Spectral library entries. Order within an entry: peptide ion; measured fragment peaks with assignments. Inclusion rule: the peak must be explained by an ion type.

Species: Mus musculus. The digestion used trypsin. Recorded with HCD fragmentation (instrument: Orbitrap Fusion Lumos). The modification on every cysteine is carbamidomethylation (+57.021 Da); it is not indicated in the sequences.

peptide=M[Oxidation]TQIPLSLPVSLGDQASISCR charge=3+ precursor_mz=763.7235
	m/z 1389.666 intensiteit 20 y13
	m/z 1193.564 intensiteit 41 y11
	m/z 993.439 intensiteit 100 y9
	m/z 936.410 intensiteit 23 y8
	m/z 900.487 intensiteit 39 b8
	m/z 883.472 intensiteit 9 b8-NH3
	m/z 821.394 intensiteit 22 y7
	m/z 787.396 intensiteit 20 b7
	m/z 769.385 intensiteit 18 b7-H2O
	m/z 695.342 intensiteit 18 y13++
	m/z 693.332 intensiteit 28 y6
	m/z 622.296 intensiteit 45 y5
	m/z 535.266 intensiteit 10 y4
	m/z 490.231 intensiteit 46 b4
	m/z 462.235 intensiteit 10 a4
	m/z 422.183 intensiteit 42 y3
	m/z 377.148 intensiteit 30 b3
	m/z 335.150 intensiteit 10 y2
	m/z 284.160 intensiteit 26 int PVS
	m/z 266.149 intensiteit 44 int PVS-H2O
	m/z 249.089 intensiteit 10 b2
	m/z 242.148 intensiteit 10 int QI
	m/z 201.122 intensiteit 11 int LS
	m/z 197.128 intensiteit 27 int PV
	m/z 175.118 intensiteit 19 y1
	m/z 173.128 intensiteit 24 int LS-CO
	m/z 169.134 intensiteit 51 int PV-CO
	m/z 101.071 intensiteit 31 imm(Q)
Posterior probability: 99%

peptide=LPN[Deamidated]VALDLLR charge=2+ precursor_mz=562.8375
	m/z 1011.577 intensiteit 42 y9
	m/z 914.539 intensiteit 75 y8
	m/z 799.507 intensiteit 55 y7
	m/z 700.433 intensiteit 100 y6
	m/z 629.395 intensiteit 49 y5
	m/z 516.319 intensiteit 14 y4
	m/z 506.295 intensiteit 87 y9++
	m/z 401.286 intensiteit 36 y3
	m/z 383.190 intensiteit 11 int PN[Deamidated]VA
	m/z 326.171 intensiteit 16 b3
	m/z 312.155 intensiteit 43 int PN[Deamidated]V
	m/z 213.087 intensiteit 98 int PN[Deamidated]
	m/z 211.144 intensiteit 36 b2
	m/z 185.092 intensiteit 19 int PN[Deamidated]-CO
	m/z 183.149 intensiteit 29 a2
	m/z 175.119 intensiteit 41 y1
Posterior probability: 99%

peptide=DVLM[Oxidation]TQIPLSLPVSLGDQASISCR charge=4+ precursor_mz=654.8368
	m/z 1389.667 intensiteit 12 y13
	m/z 1193.556 intensiteit 36 y11
	m/z 993.442 intensiteit 35 y9
	m/z 821.397 intensiteit 15 y7
	m/z 817.411 intensiteit 67 b7
	m/z 799.402 intensiteit 22 b7-H2O
	m/z 704.324 intensiteit 22 b6
	m/z 695.341 intensiteit 29 y13++
	m/z 693.333 intensiteit 65 y6
	m/z 686.322 intensiteit 18 b6-H2O
	m/z 622.296 intensiteit 100 y5
	m/z 569.287 intensiteit 19 int PVSLGD
	m/z 535.267 intensiteit 36 y4
	m/z 490.234 intensiteit 14 int LM[Oxidation]TQ
	m/z 475.221 intensiteit 22 b4
	m/z 422.181 intensiteit 76 y3
	m/z 328.186 intensiteit 13 b3
	m/z 298.175 intensiteit 27 int PLS
	m/z 284.160 intensiteit 33 int PVS
	m/z 280.165 intensiteit 60 int PLS-H2O
	m/z 266.149 intensiteit 19 int PVS-H2O
	m/z 215.102 intensiteit 34 b2
	m/z 213.159 intensiteit 61 int VL
	m/z 211.144 intensiteit 14 int IP
	m/z 201.123 intensiteit 21 int LS
	m/z 197.128 intensiteit 38 int PV
	m/z 187.108 intensiteit 44 a2
	m/z 185.164 intensiteit 92 int VL-CO
	m/z 183.149 intensiteit 20 int IP-CO
	m/z 175.118 intensiteit 18 y1
	m/z 173.128 intensiteit 31 int LS-CO
	m/z 169.133 intensiteit 61 int PV-CO
	m/z 101.071 intensiteit 20 imm(Q)
Posterior probability: 99%